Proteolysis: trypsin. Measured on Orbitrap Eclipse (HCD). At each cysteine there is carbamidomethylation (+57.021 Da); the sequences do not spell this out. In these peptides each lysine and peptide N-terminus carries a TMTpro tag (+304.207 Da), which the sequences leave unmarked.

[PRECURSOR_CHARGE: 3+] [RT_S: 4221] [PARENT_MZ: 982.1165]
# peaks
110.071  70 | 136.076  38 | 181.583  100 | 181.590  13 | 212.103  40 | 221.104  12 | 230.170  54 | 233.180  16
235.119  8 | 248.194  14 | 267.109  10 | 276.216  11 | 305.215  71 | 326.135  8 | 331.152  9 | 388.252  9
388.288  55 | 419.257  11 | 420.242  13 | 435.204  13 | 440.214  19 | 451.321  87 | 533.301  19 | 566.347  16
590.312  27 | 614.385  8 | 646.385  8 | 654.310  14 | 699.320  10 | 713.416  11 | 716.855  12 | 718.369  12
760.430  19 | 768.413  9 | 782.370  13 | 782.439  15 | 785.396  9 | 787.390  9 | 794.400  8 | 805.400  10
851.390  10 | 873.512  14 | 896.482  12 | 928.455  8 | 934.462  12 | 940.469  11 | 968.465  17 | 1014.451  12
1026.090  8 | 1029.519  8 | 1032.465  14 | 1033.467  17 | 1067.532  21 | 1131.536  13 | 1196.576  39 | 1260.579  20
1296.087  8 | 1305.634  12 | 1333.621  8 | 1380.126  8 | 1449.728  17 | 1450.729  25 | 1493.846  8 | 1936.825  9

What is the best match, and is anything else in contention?
#1 M[+15.9949]SDQSYVEHPNIDNNS[+79.9663]FDK [confident]

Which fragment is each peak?
H immonium (110.07), Y immonium (136.08), whole tag (305.22), int PNID (440.21), y1 (451.32), y2 (566.35), b3-CH4SO (590.31), b3 (654.31), b9^2 (699.32), y3 (713.42), b4-CH4SO (718.37), b4 (782.37), y4-H3PO4 (782.44), b5-CH4SO (805.40), b5-H2O (851.39), y5-H3PO4 (896.48), b6-CH4SO (968.47), b6-H2O (1014.45), b6 (1032.47), b6+i (1033.47), b7-CH4SO (1067.53), b7 (1131.54), b8-CH4SO (1196.58), b8 (1260.58), y10-H3PO4 (1449.73), y10-H3PO4+i (1450.73)

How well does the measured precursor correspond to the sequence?
The error is +1.1 ppm, given a calculated m/z of 982.1154.

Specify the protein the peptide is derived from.
Basal complex protein BCP1 (PF3D7_1436200, Q8ILA2), residues 441 to 459.

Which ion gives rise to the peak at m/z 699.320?
m/z 699.320 represents b9^2, namely the first 9 residues (MSDQSYVEH), charge 2+.